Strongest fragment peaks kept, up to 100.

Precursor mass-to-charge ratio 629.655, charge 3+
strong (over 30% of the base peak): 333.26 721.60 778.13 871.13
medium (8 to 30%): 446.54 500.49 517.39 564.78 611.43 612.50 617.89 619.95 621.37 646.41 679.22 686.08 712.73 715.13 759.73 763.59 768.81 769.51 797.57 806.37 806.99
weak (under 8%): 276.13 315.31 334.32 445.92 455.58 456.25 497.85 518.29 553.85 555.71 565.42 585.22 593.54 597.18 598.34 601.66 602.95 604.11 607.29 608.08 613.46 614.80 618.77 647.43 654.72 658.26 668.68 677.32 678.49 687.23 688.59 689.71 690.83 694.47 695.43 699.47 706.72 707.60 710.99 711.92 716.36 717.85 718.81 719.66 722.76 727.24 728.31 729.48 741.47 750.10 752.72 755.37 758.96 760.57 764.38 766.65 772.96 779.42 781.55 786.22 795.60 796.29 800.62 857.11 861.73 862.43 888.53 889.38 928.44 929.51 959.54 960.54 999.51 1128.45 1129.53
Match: HNIDLTSFAELEALGEK, 99%
Modifications: none | Molecular formula: C83H131N21O29 | Monoisotopic mass: 1885.9422 Da | Bond coverage: 11 of 16 | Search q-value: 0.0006
Ion assignments: 333.26 is y3 +GEK, 446.54 is y4 +L, 517.39 is y5 +A, 646.41 is y6 +E, 888.53 is y8 +EL, 959.54 is y9 +A, 553.85 is y10^2 +F, 694.47 is b6, 781.55 is b7 +S, 928.44 is b8 +F, 999.51 is b9 +A, 500.49 is b9^2, 564.78 is b10^2 +E, 621.37 is b11^2 +L, 686.08 is b12^2 +E, 721.60 is b13^2 +A, 778.13 is b14^2 +L, 806.37 is b15^2 +G, 871.13 is b16^2 +E, 741.47 is y7-18, 612.50 is b11-18^2, 797.57 is b15-18^2, 518.29 is y5 13C, 647.43 is y6 13C, 889.38 is y8 13C, 960.54 is y9 13C

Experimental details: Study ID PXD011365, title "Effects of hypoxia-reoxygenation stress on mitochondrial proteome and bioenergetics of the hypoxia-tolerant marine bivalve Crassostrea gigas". The sample under study is from Magallana gigas. Digestion of the proteins employed trypsin. Fragmentation mode: CID. The fragment scans are low resolution (about ±0.5 m/z).